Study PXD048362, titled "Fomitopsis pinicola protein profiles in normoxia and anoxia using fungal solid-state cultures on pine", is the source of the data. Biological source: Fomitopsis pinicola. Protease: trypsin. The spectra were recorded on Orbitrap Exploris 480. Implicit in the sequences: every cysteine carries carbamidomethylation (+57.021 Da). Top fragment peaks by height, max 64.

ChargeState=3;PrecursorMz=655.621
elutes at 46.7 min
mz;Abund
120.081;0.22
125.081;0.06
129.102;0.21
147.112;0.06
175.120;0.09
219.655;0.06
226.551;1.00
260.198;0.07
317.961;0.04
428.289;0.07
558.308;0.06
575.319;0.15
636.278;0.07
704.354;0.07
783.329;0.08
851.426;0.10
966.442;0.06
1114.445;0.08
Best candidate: NSHESVEESDFESAIER (90%)
Modified residues: none
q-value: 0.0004
Source protein: AAA+ ATPase domain-containing protein (FOMPIDRAFT_1022122, S8EIB8)
Position in protein: 531-547
Stretches of unproven order: N1-E7, E8-S9, S13-E16
Fragment assignments: 120.08 is imm. F, 175.12 is y1+, 575.32 is y5+, 636.28 is b6-H2O+, 704.35 is y6+, 783.33 is b7+, 851.43 is y7+, 966.44 is y8+, 1114.45 is b10+